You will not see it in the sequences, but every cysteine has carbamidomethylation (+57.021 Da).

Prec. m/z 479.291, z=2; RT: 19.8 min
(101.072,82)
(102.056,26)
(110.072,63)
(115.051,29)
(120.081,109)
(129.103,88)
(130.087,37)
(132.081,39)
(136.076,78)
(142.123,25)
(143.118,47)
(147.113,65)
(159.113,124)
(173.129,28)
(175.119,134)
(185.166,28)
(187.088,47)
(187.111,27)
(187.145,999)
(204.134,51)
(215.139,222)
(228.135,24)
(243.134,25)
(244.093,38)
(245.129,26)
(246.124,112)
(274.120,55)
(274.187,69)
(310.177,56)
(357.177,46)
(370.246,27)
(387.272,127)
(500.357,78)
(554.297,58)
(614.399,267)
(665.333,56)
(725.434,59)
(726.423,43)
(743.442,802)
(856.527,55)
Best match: TLENILVR - 99%
Modified residues: none
Molecular formula: C42H76N12O13
Order not fixed by the main ion series: none
Peak labels:
E immonium: 102.06
y1: 175.12
a2: 187.15
b2: 215.14
internal-NI: 228.14
internal-LE: 243.13
internal-EN: 244.09
y2: 274.19
internal-LEN: 357.18
y3-NH3: 370.25
y3: 387.27
y4: 500.36
y5: 614.40
y6-H2O: 725.43
y6-NH3: 726.42
y6: 743.44
y7: 856.53

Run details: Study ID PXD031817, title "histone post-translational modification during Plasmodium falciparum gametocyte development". The sample material stems from Plasmodium falciparum 3D7. Experimental condition: strain: 3D7; material: gametocytes; extract: acid-extracted histones, in-gel digest. The protease used was trypsin. What were the spectra measured on? Q Exactive Plus.